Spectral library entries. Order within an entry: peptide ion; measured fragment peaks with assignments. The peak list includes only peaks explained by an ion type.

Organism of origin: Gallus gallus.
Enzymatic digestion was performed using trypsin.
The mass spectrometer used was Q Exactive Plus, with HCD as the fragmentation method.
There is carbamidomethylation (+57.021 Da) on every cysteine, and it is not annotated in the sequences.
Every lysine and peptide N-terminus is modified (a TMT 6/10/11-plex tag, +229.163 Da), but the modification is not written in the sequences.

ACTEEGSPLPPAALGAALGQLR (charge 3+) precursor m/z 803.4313
	617.865,"100" (y13++)
	785.461,"43" (y8)
	1174.557,"43" (b9)
	964.421,"42" (b7)
	1234.723,"40" (y13)
	1137.671,"33" (y12)
	946.409,"27" (b7-H2O)
	337.188,"19" (int(PPAA))
	898.544,"17" (y9)
	1146.561,"17" (a9)
	691.325,"16" (b4)
	969.580,"15" (y10)
	820.367,"14" (b5)
	266.149,"14" (int(PPA))
	1040.615,"12" (y11)
	877.387,"12" (b6)
	230.170,"12" (whole tag)
	240.133,"11" (int(PAA))
	169.097,"11" (int(PA))
	657.403,"10" (y6)
	183.149,"10" (int(PL-CO))
	936.428,"10" (a7)
	569.340,"9" (y12++)
	175.118,"8" (y1)
	728.439,"8" (y7)
	450.268,"7" (int(PPAAL))
	473.278,"6" (y4)
	586.363,"6" (y5)
	1061.468,"6" (b8)
	1043.456,"5" (b8-H2O)
	195.113,"5" (int(PP))
	562.281,"5" (b3)
	141.102,"4" (int(PA-CO))
	507.287,"4" (int(PPAALG))
	211.144,"3" (int(PL))
	102.055,"3" (imm E)
	792.373,"3" (a5)
	461.235,"3" (b2)
	301.205,"3" (b1)
	167.117,"3" (int(PP-CO))
Estimated probability: 0.99

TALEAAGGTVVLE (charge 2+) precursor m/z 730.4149
	983.531,"100" (b9-H2O)
	715.414,"89" (b5)
	786.451,"70" (b6)
	1001.540,"61" (b9)
	644.379,"55" (b4)
	261.143,"38" (y2)
	230.169,"37" (whole tag)
	900.493,"36" (b8)
	198.087,"31" (int(GGT-H2O))
	843.474,"24" (b7)
	185.164,"22" (int(VL-CO))
	1100.609,"21" (b10)
	1082.598,"20" (b10-H2O)
	148.060,"19" (y1)
	515.337,"18" (b3)
	213.159,"18" (int(VL))
	402.253,"12" (b2)
	973.550,"11" (a9)
	1199.677,"10" (b11)
	102.055,"7" (imm E)
	331.215,"7" (b1)
	768.447,"6" (b6-H2O)
	216.096,"6" (int(GGT))
	201.122,"5" (int(TV))
	758.452,"5" (a6)
	173.128,"4" (int(TV-CO))
Estimated probability: 0.99